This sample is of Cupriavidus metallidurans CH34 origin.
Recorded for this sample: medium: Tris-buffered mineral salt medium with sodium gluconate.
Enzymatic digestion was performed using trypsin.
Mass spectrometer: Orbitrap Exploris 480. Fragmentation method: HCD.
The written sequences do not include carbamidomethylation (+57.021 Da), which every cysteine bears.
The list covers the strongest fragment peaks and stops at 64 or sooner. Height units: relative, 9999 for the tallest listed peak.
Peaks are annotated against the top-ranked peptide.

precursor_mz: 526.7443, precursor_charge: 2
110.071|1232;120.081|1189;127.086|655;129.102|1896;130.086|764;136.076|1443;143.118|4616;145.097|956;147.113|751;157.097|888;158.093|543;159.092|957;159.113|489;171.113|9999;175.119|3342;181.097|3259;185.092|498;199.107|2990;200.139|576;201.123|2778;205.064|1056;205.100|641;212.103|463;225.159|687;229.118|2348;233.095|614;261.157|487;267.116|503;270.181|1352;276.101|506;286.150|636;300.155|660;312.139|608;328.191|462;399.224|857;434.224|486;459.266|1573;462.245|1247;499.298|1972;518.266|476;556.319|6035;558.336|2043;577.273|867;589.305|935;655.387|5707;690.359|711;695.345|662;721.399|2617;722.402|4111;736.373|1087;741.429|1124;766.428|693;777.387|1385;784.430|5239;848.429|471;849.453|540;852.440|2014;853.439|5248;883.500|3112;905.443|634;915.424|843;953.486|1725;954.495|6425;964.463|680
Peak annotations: 175.119 -> y1 +R; 462.245 -> y3 +WT; 577.273 -> y4 +D; 690.359 -> y5 +I; 777.387 -> y6 +S; 848.429 -> y7 +A; 905.443 -> y8 +G; 205.064 -> b2 +M[Oxidation]G; 276.101 -> b3 +A; 158.093 -> y1-17; 212.103 -> b3-64; 159.092 -> Imm-W
Leading candidate: M[Oxidation]GASIDWTR, probability 90%
Mods: oxidation on M1 | Elemental formula: C44H69N13O15S | Calculated monoisotopic mass: 1051.4757 Da | Error: -1.5 ppm | Matched intensity: 11% | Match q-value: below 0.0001 | Protein: Valine--tRNA ligase (valS, Q1LK19) | Species: Cupriavidus metallidurans | Precursor neutral mass: 1051.474 Da | Order taken from the database: W7-T8
Likely interfering peptide: VAVEVGPVQR (2+), giving 171.113 -> b2; 270.181 -> b3; 399.224 -> b4; 499.298 -> y4; 556.319 -> y5; 655.387 -> y6; 784.430 -> y7; 883.500 -> y8